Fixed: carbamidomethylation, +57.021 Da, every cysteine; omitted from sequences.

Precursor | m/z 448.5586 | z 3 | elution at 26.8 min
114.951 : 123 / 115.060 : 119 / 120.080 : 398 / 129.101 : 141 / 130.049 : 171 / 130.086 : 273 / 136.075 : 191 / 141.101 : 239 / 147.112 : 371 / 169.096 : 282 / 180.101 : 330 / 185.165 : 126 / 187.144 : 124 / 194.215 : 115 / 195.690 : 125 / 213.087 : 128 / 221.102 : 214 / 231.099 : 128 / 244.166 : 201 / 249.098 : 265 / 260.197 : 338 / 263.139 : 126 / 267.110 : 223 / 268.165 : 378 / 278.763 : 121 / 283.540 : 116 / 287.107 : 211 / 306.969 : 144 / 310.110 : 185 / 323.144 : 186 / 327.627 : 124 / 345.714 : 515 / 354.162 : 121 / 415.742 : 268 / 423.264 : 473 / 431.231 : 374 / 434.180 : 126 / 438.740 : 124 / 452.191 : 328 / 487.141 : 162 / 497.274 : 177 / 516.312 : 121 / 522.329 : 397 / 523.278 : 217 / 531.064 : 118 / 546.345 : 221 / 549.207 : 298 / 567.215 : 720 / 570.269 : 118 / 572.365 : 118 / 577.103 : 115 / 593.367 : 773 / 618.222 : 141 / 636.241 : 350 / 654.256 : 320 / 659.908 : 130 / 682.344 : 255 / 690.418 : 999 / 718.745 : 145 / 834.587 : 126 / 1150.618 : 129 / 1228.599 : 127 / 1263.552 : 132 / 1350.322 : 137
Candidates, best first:
* (+42.01)-SHGQDSPAVYLK (99%)
Molecular formula: C59H90N16O20
Bonds covered: 10 of 11
Protein match: Thyroglobulin (TG, P01266)
Position in protein: 1668-1679
Species: Homo sapiens
Order taken from the database: G3-Q4
Peak assignments:
m/z 147.112: y1 +K
m/z 260.197: y2 +L
m/z 423.264: y3 +Y
m/z 522.329: y4 +V
m/z 593.367: y5 +A
m/z 690.418: y6 +P
m/z 345.714: y6 2+
m/z 130.049: b1 +(+42.01)-S
m/z 267.110: b2 +H
m/z 452.191: b4 +GQ
m/z 567.215: b5 +D
m/z 654.256: b6 +S
m/z 327.627: b6 2+
m/z 129.101: y1-H2O
m/z 130.086: y1-NH3
m/z 249.098: b2-H2O
m/z 434.180: b4-H2O
m/z 549.207: b5-H2O
m/z 636.241: b6-H2O
m/z 141.101: internal PA-CO
m/z 169.096: internal PA
m/z 263.139: internal VY
m/z 268.165: internal PAV
m/z 323.144: internal HGQ
m/z 431.231: internal PAVY
m/z 136.075: imm(Y)

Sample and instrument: Species: Homo sapiens. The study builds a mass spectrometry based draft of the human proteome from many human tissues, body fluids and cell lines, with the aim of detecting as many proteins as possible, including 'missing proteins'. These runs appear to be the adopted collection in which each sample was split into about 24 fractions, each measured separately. The protease used was trypsin. Fragmentation by HCD.